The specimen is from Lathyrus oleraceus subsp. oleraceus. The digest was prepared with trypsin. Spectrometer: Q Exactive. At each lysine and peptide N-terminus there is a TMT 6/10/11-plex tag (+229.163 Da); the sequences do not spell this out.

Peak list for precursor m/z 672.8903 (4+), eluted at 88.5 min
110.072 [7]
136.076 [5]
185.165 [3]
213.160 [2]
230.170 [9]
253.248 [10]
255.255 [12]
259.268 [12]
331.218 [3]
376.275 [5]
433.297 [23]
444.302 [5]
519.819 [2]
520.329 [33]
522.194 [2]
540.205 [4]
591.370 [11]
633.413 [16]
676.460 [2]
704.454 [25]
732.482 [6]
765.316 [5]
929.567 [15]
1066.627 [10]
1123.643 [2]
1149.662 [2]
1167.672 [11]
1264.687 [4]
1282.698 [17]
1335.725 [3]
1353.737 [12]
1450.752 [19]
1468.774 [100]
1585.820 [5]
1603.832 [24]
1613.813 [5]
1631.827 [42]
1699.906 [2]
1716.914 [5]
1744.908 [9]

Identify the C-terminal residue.
K = lysine.

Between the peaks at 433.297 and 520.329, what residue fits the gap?
Delta = 87.032; match: serine (S) (residue mass 87.032).

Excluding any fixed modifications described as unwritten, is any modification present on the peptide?
Modifications to report: none.

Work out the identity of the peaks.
{"y1": 376.275, "y2": 433.297, "y3": 520.329, "y4": 633.413, "y5": 732.482, "b1": 331.218, "b2": 444.302, "b3": 591.370, "b4": 704.454, "b6": 929.567, "b7": 1066.627, "b8": 1167.672, "b9": 1282.698, "b10": 1353.737, "b11": 1468.774, "b12": 1631.827, "b13": 1744.908, "b8-18": 1149.662, "b9-18": 1264.687, "b10-18": 1335.725, "b11-18": 1450.752, "b12-18": 1613.813, "a4": 676.460, "a12": 1603.832, "a13": 1716.914, "int(LV-28)": 185.165, "int(LV)": 213.160, "Imm-H": 110.072, "Imm-Y": 136.076, "intact tag": 230.170}

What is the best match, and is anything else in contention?
TIFLPQHTDADYILVVLSGK
Chance of being right: 99%

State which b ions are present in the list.
b1, b2, b3, b4, b6, b7, b8, b9, b10, b11, b12 and b13.

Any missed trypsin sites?
No site was missed.

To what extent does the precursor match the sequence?
Theoretical m/z 672.8899; mass error +0.6 ppm.